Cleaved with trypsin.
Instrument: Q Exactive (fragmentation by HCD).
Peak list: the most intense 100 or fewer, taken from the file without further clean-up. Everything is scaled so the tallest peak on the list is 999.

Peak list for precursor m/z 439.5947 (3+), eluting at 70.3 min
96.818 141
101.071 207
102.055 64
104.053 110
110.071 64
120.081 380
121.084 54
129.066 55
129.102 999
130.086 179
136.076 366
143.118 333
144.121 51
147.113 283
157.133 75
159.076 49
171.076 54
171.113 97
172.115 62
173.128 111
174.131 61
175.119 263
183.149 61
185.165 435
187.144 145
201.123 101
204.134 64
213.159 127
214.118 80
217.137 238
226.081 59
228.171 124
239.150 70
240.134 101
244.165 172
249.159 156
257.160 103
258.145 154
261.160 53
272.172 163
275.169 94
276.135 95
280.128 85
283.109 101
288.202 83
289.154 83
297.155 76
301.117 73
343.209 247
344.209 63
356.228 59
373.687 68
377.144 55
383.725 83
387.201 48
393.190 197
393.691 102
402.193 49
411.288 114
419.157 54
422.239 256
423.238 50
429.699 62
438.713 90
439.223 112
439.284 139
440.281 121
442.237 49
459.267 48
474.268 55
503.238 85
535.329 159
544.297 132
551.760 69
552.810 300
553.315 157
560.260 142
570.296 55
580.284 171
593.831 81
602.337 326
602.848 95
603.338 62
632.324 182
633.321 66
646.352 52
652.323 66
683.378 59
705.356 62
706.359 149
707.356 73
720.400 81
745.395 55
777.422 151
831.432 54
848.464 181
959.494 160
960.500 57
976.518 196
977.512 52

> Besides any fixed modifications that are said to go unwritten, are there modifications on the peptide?
None.

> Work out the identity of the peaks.
y1 +K at 147.113, y2 +Q at 275.169, y3 +F at 422.239, y4 +L at 535.329, y6 +GQ at 720.400, y7 +G at 777.422, y8 +A at 848.464, y9 +Q at 976.518, y10^2+ +K at 552.810, y11^2+ +V at 602.337, b2 +IV at 213.159, y1-H2O at 129.102, y1-NH3 at 130.086, y2-H2O at 257.160, y2-NH3 at 258.145, y5-NH3 at 646.352, y8-NH3 at 831.432, y9-NH3 at 959.494, y10-NH3^2+ at 544.297, y11-NH3^2+ at 593.831, a2 at 185.165, internal VKQ at 356.228, Imm-Q at 101.071, Imm-F at 120.081, Imm-F 13C at 121.084, y10^2+ 13C at 553.315, y9-NH3 13C at 960.500

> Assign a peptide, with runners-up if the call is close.
1) IVKQAGGQLFQK	99%

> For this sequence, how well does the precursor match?
Calculated m/z: 439.5943; error: +0.8 ppm.

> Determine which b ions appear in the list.
b2.